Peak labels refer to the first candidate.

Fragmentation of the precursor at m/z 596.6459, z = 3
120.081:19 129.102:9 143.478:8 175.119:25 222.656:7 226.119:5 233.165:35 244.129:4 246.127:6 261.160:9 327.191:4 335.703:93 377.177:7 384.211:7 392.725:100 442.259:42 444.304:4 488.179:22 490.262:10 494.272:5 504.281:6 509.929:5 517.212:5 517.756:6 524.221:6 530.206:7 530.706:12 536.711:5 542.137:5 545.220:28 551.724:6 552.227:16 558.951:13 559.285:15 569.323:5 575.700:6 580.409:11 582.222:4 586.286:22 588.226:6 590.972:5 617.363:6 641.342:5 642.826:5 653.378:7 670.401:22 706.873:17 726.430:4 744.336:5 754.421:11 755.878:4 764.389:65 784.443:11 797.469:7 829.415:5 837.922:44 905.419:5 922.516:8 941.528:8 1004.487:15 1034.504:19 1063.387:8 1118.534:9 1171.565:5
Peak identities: 175.119 (y1+), 444.304 (y3+), 222.656 (y3++), 670.401 (y5+), 335.703 (y5++), 784.443 (y6+), 392.725 (y6++), 442.259 (y7++), 1034.504 (y8+), 517.756 (y8++), 1171.565 (y9+), 586.286 (y9++), 642.826 (y10++), 706.873 (y11++), 764.389 (y12++), 509.929 (y12+++), 837.922 (y13++), 558.951 (y13+++), 261.160 (b2+), 504.281 (b4+), 617.363 (b5+), 754.421 (b6+), 905.419 (b7+), 1004.487 (b8+), 1118.534 (b9+), 653.378 (y5-NH3+), 327.191 (y5-NH3++), 384.211 (y6-NH3++), 755.878 (y12-NH3++), 829.415 (y13-NH3++), 244.129 (b4-NH3++), 233.165 (a2+), 726.430 (a6+), 590.972 (precursor-NH3+++), 494.272 (internal DKIH), 120.081 (imm(F)), 559.285 (y13+++ iso1)
Call: LFDKIHC(triox)VNPEIRR - high, 90%
Mods: trioxidation on C7 | Elemental formula: C77H126N24O23S | Precursor mass error: +0.6 ppm | Backbone bonds with an ion: 11 of 13 | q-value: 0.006 | Taxon: Caenorhabditis elegans

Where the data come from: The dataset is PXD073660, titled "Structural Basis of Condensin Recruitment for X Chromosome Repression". The sample derives from Caenorhabditis elegans. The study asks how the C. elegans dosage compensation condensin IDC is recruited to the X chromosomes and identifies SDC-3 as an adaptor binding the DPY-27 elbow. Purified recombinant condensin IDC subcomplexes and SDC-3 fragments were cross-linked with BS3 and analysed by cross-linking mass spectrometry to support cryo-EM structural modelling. Sample conditions: treatment: BS3 cross-linking; dose: 0.5 mM BS3; extract: in-gel trypsin digest of cross-linked bands. Cleaved with trypsin. Instrument = Orbitrap Ascend.